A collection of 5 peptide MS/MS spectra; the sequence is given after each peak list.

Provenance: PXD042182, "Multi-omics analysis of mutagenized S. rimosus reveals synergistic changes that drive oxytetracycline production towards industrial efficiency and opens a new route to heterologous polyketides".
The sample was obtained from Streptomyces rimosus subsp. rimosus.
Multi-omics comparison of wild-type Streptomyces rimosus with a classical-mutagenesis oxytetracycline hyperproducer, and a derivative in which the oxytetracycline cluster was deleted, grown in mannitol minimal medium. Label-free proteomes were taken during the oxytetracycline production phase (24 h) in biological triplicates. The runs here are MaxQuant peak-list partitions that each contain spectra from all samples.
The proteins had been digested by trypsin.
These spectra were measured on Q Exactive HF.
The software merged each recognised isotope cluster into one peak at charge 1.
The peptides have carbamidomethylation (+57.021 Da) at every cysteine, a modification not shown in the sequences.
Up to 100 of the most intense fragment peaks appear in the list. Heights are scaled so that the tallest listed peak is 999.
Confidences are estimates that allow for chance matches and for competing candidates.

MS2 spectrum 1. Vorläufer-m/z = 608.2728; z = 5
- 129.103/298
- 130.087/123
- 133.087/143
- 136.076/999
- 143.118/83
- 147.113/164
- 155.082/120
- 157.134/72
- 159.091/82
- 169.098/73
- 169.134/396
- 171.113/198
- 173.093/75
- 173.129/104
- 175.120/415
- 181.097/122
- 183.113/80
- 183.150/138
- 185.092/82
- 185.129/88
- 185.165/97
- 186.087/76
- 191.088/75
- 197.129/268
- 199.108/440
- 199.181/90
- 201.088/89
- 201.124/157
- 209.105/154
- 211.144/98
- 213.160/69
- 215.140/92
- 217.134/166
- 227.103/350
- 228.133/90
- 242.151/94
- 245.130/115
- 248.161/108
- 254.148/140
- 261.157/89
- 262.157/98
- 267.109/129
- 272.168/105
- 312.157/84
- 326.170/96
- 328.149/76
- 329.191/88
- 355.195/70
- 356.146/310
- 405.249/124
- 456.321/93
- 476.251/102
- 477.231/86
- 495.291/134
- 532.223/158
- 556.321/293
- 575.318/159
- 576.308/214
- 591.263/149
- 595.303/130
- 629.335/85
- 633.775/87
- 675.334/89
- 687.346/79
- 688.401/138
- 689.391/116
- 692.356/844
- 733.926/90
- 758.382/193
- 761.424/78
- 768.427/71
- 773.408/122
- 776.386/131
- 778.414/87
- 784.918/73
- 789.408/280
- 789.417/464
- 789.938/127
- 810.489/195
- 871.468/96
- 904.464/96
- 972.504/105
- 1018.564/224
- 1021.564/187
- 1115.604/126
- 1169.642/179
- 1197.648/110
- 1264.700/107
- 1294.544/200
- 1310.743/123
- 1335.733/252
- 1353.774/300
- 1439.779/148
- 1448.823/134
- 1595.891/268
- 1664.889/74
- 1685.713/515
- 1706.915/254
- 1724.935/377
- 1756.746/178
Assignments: 136.076: imm Y, 175.120: y1, 209.105: b2, 312.157: internal PVD, 326.170: internal EPV, 532.223: b5, 595.303: y4, 675.334: y5-NH3, 692.356: y5, 789.408: y6, 1294.544: b12, 1685.713: b15, 1756.746: b16
Interpretation: AHGHEPVDCGPHIYDAVDDYPPFCLR
Chance of being right: 90%
Molecular formula: C134H189N37O41S2
Monoisotopic mass: 3036.3283 Da
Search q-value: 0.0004
Protein: Ribose-5-phosphate isomerase B (rpiB2, A0ABY3Z6P0)
Location: 24-49

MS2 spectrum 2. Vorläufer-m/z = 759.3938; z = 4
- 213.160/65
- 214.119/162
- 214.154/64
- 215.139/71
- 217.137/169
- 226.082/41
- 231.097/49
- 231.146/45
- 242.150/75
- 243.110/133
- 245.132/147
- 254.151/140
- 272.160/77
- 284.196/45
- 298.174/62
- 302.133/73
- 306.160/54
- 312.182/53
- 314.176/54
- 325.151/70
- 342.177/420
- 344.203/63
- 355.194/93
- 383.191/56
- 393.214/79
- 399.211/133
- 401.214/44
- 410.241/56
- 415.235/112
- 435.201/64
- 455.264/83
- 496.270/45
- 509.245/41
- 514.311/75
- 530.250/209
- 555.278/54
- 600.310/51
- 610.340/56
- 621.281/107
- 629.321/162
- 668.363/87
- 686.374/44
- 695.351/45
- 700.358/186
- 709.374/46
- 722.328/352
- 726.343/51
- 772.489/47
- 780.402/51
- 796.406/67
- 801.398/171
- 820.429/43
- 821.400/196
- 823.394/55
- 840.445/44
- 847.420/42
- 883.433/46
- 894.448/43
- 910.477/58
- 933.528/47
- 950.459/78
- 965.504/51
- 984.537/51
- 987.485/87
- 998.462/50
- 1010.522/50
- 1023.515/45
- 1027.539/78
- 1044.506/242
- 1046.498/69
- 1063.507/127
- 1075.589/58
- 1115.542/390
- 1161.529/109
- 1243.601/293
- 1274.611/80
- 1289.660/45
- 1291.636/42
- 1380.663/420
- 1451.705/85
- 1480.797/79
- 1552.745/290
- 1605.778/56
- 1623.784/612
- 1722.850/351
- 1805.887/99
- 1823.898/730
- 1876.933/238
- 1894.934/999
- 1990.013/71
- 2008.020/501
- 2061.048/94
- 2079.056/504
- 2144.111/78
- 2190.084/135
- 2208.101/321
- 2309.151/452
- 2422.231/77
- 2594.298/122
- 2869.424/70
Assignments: 214.119: b2, 214.154: internal QI-CO, 215.139: internal TL, 231.097: internal TE, 242.150: internal QI, 243.110: internal NQ, 254.151: internal IGT-H2O, 272.160: internal IGT, 302.133: internal TEA, 306.160: y5-H2O²⁺, 325.151: b3-NH3, 342.177: b3, 399.211: y3, 455.264: b4, 530.250: y4, 629.321: y5, 700.358: y6, 801.398: y7, 987.485: y8, 1010.522: b10-NH3, 1027.539: b10, 1044.506: y9, 1115.542: y10, 1243.601: y11, 1380.663: y12, 1451.705: y13, 1552.745: y14, 1605.778: y15-H2O, 1623.784: y15, 1722.850: y16, 1805.887: y17-H2O, 1823.898: y17, 1876.933: y18-H2O, 1894.934: y18, 1990.013: y19-H2O, 2008.020: y19, 2061.048: y20-H2O, 2079.056: y20, 2190.084: y21-H2O, 2208.101: y21, 2309.151: y22, 2422.231: y23
Interpretation: VNQIGTLTEALATVATAHQAGWTAVMSHR
Chance of being right: 99%
Molecular formula: C131H212N40O41S
Monoisotopic mass: 3033.5454 Da
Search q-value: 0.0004
Protein: Enolase (eno1, A0ABY3YS50)
Location: 347-375

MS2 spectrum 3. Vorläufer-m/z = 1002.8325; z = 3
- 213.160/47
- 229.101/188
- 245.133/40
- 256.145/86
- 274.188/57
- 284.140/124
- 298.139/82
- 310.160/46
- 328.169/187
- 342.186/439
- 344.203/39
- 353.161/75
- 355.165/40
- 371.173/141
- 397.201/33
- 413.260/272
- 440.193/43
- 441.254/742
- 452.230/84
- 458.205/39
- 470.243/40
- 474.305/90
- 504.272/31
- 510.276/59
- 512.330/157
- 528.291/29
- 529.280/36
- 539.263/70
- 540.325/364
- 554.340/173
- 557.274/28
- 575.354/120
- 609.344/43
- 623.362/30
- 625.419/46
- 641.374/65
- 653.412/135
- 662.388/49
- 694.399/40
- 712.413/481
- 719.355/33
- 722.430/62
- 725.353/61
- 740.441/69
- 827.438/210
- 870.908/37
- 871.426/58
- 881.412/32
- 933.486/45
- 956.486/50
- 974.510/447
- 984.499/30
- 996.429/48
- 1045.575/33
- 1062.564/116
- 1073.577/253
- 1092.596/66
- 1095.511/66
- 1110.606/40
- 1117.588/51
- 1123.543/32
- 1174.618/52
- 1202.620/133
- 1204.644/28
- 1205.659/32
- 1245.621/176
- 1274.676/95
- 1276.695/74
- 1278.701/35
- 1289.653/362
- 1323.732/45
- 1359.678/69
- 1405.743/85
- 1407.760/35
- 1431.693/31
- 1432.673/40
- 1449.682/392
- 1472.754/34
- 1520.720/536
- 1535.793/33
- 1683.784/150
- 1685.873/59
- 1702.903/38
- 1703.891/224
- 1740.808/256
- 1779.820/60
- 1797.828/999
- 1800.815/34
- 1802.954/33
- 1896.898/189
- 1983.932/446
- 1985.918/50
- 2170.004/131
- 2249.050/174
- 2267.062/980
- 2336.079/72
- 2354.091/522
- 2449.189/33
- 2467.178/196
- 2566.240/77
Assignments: 213.160: internal LV, 229.101: internal PM, 245.133: internal ML, 256.145: internal PW-CO, 274.188: y2, 284.140: internal PW, 310.160: b3-H2O, 328.169: b3, 342.186: internal PML, 344.203: internal MLV, 353.161: internal SPW-H2O, 371.173: internal SPW, 413.260: a4, 441.254: b4, 458.205: internal SPWS, 470.243: internal PWSV, 474.305: y4, 512.330: a5, 528.291: y9-H2O²⁺, 540.325: b5, 554.340: internal PMLVI, 575.354: y5, 641.374: internal PMLVIS, 653.412: b6, 694.399: y6-H2O, 712.413: y6, 722.430: b7-H2O, 740.441: b7, 827.438: y7, 870.908: y15²⁺, 974.510: y8, 1073.577: y9, 1092.596: b10-H2O, 1110.606: b10, 1202.620: y10, 1289.653: y11, 1449.682: y12, 1520.720: y13, 1683.784: y14, 1740.808: y15, 1779.820: y16-H2O, 1797.828: y16, 1896.898: y17, 1983.932: y18, 2170.004: y19, 2249.050: y20-H2O, 2267.062: y20, 2336.079: y21-H2O, 2354.091: y21, 2449.189: y22-H2O, 2467.178: y22, 2566.240: y23
Interpretation: VPMLVISPWSVGGYACSEVFDHTSIVR
Chance of being right: 99%
Molecular formula: C136H208N34O39S2
Monoisotopic mass: 3005.4779 Da
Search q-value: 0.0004
Protein: phospholipase C (plcN2, A0ABY3YY99)
Location: 428-454

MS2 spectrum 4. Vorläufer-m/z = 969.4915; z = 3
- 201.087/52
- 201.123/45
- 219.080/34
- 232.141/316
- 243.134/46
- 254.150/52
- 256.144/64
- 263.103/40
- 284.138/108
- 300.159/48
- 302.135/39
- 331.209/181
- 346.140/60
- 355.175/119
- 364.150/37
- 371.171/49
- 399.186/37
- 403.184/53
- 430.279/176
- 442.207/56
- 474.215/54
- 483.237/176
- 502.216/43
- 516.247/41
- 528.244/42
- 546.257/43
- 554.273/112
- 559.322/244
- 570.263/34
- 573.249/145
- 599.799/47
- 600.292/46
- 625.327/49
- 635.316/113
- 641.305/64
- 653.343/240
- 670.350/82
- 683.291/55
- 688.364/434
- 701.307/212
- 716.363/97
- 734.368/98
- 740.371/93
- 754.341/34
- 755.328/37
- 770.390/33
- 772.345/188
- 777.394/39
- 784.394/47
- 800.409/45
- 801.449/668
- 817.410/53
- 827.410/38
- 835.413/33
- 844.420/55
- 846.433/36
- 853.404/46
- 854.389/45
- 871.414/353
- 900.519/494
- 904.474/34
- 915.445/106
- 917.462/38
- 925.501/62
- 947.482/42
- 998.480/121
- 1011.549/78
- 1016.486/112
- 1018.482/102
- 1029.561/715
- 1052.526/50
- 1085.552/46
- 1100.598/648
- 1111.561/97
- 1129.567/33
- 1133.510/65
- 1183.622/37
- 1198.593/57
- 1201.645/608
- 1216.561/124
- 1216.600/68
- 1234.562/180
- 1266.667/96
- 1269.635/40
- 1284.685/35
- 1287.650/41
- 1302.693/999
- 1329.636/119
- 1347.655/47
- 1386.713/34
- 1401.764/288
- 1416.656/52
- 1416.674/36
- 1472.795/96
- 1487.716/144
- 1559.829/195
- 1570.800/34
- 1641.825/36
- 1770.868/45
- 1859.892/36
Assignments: 201.087: internal AE, 201.123: internal LS, 219.080: b2, 232.141: y2, 243.134: internal IE, 256.144: internal PW-CO, 263.103: internal FD, 284.138: internal PW, 300.159: internal AEV, 302.135: internal TAE, 331.209: y3, 346.140: internal FDT-H2O, 355.175: internal PWA, 364.150: internal FDT, 371.171: internal SPW, 403.184: internal TTAE, 430.279: y4, 442.207: internal SPWA, 474.215: a4, 483.237: internal PWAQ, 502.216: b4, 554.273: internal PWAQA, 559.322: y5, 573.249: b5, 653.343: internal PWAQAV, 670.350: y6-H2O, 683.291: b6-H2O, 688.364: y6, 701.307: b6, 754.341: b7-H2O, 755.328: b7-NH3, 772.345: b7, 801.449: y7, 853.404: b8-H2O, 854.389: b8-NH3, 871.414: b8, 900.519: y8, 1011.549: y9-H2O, 1018.482: b9, 1029.561: y9, 1100.598: y10, 1133.510: b10, 1201.645: y11, 1216.561: b11-H2O, 1234.562: b11, 1284.685: y12-H2O, 1287.650: y24-NH3²⁺, 1302.693: y12, 1329.636: b12-H2O, 1347.655: b12, 1401.764: y13, 1416.656: b13-H2O, 1472.795: y14, 1487.716: b14-H2O, 1559.829: y15, 1859.892: b18-H2O
Interpretation: MSPWAQAVFDTLSAVTTAEVIEEVVGR
Chance of being right: 99%
Molecular formula: C129H204N32O42S
Monoisotopic mass: 2905.4532 Da
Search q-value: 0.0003
Protein: PhoH-like protein (ybeZ1, A0ABY3Z0P5)
Location: 308-334

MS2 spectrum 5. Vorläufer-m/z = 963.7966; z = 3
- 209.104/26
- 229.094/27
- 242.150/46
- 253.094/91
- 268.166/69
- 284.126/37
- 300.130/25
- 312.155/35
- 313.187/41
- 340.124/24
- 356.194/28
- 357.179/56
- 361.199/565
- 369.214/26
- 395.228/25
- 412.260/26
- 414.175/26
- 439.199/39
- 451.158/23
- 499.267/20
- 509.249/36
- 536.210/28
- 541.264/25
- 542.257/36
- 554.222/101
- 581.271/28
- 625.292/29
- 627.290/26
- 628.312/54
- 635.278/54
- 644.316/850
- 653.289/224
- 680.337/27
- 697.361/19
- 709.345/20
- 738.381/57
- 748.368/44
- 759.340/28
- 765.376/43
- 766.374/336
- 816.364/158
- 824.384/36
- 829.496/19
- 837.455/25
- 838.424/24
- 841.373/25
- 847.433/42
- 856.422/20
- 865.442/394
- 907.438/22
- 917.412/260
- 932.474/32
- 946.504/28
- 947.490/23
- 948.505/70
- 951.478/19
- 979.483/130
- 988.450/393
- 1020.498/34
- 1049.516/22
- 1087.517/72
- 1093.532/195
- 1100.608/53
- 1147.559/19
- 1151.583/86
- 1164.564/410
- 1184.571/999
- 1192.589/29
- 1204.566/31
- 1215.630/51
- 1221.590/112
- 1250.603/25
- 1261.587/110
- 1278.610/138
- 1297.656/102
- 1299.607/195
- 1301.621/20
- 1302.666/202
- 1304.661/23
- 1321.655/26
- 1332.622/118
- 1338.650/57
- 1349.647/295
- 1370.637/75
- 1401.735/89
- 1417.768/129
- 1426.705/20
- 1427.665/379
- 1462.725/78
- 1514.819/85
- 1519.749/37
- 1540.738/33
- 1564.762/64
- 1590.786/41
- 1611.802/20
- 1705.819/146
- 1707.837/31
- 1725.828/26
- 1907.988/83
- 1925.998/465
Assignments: 229.094: internal NN, 242.150: internal GAL, 253.094: b2, 268.166: internal PVA, 284.126: internal ADP, 300.130: internal NNA, 312.155: internal DPV, 313.187: internal ALGA, 340.124: b3, 357.179: internal LGAD, 361.199: y2, 369.214: internal PVAT, 439.199: b4, 536.210: b5-H2O, 541.264: internal PVATGD, 554.222: b5, 625.292: a6, 627.290: y5-NH3, 635.278: b6-H2O, 644.316: y5, 653.289: b6, 738.381: a7, 748.368: b7-H2O, 759.340: y6, 766.374: b7, 816.364: y7, 847.433: b8-H2O, 865.442: b8, 917.412: y8, 951.478: b20²⁺, 979.483: b9, 988.450: y9, 1087.517: y10, 1093.532: b10, 1164.564: b11, 1184.571: y11, 1204.566: b12-NH3, 1221.590: b12, 1261.587: b13-NH3, 1278.610: b13, 1299.607: y12, 1321.655: a14, 1332.622: b14-NH3, 1349.647: b14, 1370.637: y13, 1427.665: y14, 1462.725: b15, 1519.749: b16, 1540.738: y15, 1590.786: b17, 1705.819: b18, 1725.828: y18
Interpretation: HDSVDVLVNNAGGALGADPVATGDPADWR
Chance of being right: 99%
Molecular formula: C123H189N37O44
Monoisotopic mass: 2888.3689 Da
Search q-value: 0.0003
Protein: NADP-dependent 3-hydroxy acid dehydrogenase YdfG (ydfG, A0ABY3Z3P7)
Location: 83-111